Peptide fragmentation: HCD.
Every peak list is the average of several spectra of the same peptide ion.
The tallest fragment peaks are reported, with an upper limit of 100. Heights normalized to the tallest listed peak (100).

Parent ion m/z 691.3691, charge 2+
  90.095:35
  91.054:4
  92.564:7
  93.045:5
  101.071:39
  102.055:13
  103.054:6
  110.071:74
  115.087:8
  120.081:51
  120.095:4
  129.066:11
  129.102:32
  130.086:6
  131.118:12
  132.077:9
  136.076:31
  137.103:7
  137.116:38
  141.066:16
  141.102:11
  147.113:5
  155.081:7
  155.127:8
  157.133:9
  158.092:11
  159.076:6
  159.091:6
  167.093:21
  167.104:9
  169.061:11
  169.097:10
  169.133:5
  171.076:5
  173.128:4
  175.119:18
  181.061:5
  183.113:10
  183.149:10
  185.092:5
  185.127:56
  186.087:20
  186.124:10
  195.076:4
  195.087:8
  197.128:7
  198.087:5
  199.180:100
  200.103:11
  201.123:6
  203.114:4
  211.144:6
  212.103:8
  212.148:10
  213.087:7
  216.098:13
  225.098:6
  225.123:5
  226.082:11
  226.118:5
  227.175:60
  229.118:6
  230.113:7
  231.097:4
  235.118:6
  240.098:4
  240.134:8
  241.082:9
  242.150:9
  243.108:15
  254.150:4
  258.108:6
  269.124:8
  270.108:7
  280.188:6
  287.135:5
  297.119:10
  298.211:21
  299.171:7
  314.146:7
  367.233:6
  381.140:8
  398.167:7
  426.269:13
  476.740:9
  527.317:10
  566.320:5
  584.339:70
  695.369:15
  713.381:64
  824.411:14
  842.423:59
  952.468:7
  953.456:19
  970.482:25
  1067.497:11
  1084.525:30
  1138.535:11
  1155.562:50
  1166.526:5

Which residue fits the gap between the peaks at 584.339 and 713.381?
Between the peaks lies a gap of 129.042, matching glutamate (E), for which the residue mass is 129.043.

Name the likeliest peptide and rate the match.
LLANQEEGTQIR(+10) (secure, 99%)

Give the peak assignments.
101.07	imm. Q
102.06	imm. E
141.07	internal GT-18
158.09	internal AN-28
159.08	internal GT
185.13	y1
186.09	internal AN
199.18	a2
212.10	internal TQ-18
227.18	b2
230.11	internal TQ
240.10	internal QE-18
242.15	internal QI
243.11	internal NQ
258.11	internal QE
269.12	internal GTQ-18
287.14	internal GTQ
298.21	b3
299.17	internal LAN
314.15	internal ANQ
426.27	y3
476.74	y8-18(2+)
527.32	y4
584.34	y5
695.37	y6-18
713.38	y6
824.41	y7-18
842.42	y7
952.47	y8-18
953.46	y8-17
970.48	y8
1067.50	b10-17
1084.53	b10
1138.54	y10-17
1155.56	y10

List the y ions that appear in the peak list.
y1, y3, y4, y5, y6, y7, y8 and y10.